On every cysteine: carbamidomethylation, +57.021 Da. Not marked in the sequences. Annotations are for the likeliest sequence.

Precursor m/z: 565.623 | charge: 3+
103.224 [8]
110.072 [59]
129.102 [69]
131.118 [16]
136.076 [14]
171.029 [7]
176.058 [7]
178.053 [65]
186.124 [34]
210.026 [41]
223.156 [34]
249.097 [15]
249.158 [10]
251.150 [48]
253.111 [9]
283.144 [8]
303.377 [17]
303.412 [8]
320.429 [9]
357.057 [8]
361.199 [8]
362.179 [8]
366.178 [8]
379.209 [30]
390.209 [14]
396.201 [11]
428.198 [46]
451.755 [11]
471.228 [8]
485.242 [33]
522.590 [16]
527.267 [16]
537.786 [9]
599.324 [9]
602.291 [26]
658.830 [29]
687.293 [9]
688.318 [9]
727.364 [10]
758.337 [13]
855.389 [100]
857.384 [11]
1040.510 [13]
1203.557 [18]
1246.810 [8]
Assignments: y4+ = 390.209 | y5+ = 527.267 | y6+ = 687.293 | y7+ = 758.337 | y8+ = 855.389 | y8++ = 428.198 | y10+ = 1040.510 | y11+ = 1203.557 | y11++ = 602.291 | y12++ = 658.830 | y13++ = 727.364 | y13+++ = 485.242 | b3+ = 379.209 | b3-H2O+ = 361.199 | b3-NH3+ = 362.179 | int(GK) = 186.124 | int(HL-CO) = 223.156 | int(HL) = 251.150 | imm(H) = 110.072 | imm(Y) = 136.076
Best hit: IQHLYGKPACHTGGR, probability 0.99
Mods: only the fixed ones
Chemical formula: C73H115N25O20S
Calculated mass: 1693.8471 Da
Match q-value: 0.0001
Stretches of unproven order: I1-Q2, G6-K7, T12-R15

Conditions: Proteolysis: trypsin. Instrument: Q Exactive, HCD.